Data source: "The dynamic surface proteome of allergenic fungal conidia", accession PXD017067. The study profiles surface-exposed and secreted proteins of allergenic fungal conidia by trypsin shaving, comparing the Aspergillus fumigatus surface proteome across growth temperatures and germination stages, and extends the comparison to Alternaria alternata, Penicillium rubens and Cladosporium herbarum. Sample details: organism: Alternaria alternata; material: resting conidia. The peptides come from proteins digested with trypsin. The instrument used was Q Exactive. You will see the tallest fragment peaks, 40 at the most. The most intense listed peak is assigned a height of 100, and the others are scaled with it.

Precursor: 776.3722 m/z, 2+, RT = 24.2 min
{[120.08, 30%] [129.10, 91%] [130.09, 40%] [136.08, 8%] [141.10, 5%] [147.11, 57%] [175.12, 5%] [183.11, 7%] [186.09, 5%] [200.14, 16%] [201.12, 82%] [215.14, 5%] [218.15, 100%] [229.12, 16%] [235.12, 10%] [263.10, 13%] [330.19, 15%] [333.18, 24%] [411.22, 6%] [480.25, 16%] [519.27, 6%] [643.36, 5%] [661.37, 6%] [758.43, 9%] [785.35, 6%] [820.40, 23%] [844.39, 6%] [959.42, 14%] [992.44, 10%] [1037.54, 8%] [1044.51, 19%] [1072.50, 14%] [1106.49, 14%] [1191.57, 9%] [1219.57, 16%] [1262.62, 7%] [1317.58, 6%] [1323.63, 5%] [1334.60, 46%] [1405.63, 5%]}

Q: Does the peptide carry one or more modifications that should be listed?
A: No.

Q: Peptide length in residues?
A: It contains 14 residues.

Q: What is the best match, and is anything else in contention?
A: DLNGDNRSSIFDAK
ID confidence: almost certain

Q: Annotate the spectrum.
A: 120.08: immonium F | 129.10: y1-H2O | 130.09: y1-NH3 | 147.11: y1 | 200.14: y2-H2O | 201.12: a2 | 218.15: y2 | 229.12: b2 | 263.10: internal FD | 333.18: y3 | 480.25: y4 | 519.27: y9++ | 785.35: b7 | 959.42: b9 | 1037.54: y9 | 1044.51: a10 | 1072.50: b10 | 1191.57: y11-H2O | 1219.57: b11 | 1317.58: b12-NH3 | 1323.63: y12 | 1334.60: b12 | 1405.63: b13

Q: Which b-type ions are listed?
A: b2, b7, b9, b10, b11, b12 and b13.

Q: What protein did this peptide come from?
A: Glyceraldehyde-3-phosphate dehydrogenase (AA0117_g4733, A0A4Q4NLH0, Alternaria alternata), residues 323 to 336 (other genes whose proteins hold it: 1).